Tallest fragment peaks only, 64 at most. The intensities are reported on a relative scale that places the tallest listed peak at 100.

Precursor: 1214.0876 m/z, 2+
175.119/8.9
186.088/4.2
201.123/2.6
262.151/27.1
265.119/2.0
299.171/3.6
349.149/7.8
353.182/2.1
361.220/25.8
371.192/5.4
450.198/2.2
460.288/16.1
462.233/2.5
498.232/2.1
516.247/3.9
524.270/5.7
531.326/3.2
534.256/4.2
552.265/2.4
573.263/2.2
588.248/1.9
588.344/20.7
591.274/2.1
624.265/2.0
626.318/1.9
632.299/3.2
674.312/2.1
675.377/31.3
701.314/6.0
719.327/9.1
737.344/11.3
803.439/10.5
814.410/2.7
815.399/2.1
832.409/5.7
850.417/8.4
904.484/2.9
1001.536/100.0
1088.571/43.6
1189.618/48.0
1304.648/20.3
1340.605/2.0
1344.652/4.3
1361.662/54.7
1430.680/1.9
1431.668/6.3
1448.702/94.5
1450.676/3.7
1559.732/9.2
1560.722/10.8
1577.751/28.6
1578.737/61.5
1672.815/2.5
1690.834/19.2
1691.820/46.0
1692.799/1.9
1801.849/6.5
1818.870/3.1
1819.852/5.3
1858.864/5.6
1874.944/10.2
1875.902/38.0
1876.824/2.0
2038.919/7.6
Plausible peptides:
- LSSTYGQLESGDTSPTQSGAVVSR - 0.99
Modified residues: none
Chemical formula: C100H163N29O41
Monoisotopic mass: 2426.1561 Da
Mass error: +1.9 ppm
Bonds covered: 20 of 23
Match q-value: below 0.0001
Source protein: DEAD/DEAH box helicase (SMACR_01134, A0A8S8ZM46)
Species: Sordaria macrospora
Stretches of unproven order: L1-S2, S3-Y5
Identified fragments: {"y10": 1001.536, "y15": 1448.702, "y14": 1361.662, "y12": 1189.618, "y11": 1088.571, "y19": 1875.902, "y7": 675.377, "y16": 1577.751, "y2": 262.151, "y3": 361.220, "y6": 588.344, "y13": 1304.648, "y17": 1690.834, "y4": 460.288, "b7": 737.344, "y16-NH3": 1560.722, "y8": 803.439, "y16-H2O": 1559.732, "b7-H2O": 719.327, "y1": 175.119, "int(YGQ)": 349.149, "y18-NH3": 1801.849, "y15-NH3": 1431.668, "a5": 524.270, "b8-H2O": 832.409, "y19-NH3": 1858.864, "b4-H2O": 371.192, "y14-NH3": 1344.652, "b5-H2O": 534.256, "int(GQ)": 186.088, "int(GQL)": 299.171, "y5": 531.326, "y18": 1818.870, "y9": 904.484, "b2": 201.123, "y17-H2O": 1672.815, "int(YGQL)": 462.233, "b5": 552.265, "int(TYGQ)": 450.198, "b6-H2O": 591.274, "int(TY)": 265.119, "y15-H2O": 1430.680}

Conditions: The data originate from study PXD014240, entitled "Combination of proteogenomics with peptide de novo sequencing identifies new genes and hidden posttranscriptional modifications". Organism: Sordaria macrospora. The sample: strain: R19027 (wild type); genotype: wild type; genome: PRJNA391581; material: mycelium; time: 7 days; medium: BMM liquid medium; method: trypsin digestion, pH 8. Proteolytic enzyme: trypsin.